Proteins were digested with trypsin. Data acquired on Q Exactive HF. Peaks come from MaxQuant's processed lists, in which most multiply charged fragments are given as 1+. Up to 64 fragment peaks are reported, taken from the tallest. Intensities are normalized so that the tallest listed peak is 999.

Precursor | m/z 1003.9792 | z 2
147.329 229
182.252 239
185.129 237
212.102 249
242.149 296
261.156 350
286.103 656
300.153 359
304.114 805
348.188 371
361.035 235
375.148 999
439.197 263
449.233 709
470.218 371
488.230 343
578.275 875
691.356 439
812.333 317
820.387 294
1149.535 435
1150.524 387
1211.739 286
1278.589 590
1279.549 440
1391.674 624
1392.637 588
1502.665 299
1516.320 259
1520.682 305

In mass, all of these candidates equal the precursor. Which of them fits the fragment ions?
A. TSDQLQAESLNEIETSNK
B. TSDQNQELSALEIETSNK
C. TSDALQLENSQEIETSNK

Candidate C: TSDALQLENSQEIETSNK.

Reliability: 99%
Fragment matches:
- int. AL, 185.129
- int. LQ, 242.149
- y2, 261.156
- b3-H2O, 286.103
- int. DAL, 300.153
- b3, 304.114
- y3, 348.188
- b4, 375.148
- y4, 449.233
- b5-H2O, 470.218
- b5, 488.230
- y5, 578.275
- y6, 691.356
- y10, 1149.535
- y11, 1278.589
- y12, 1391.674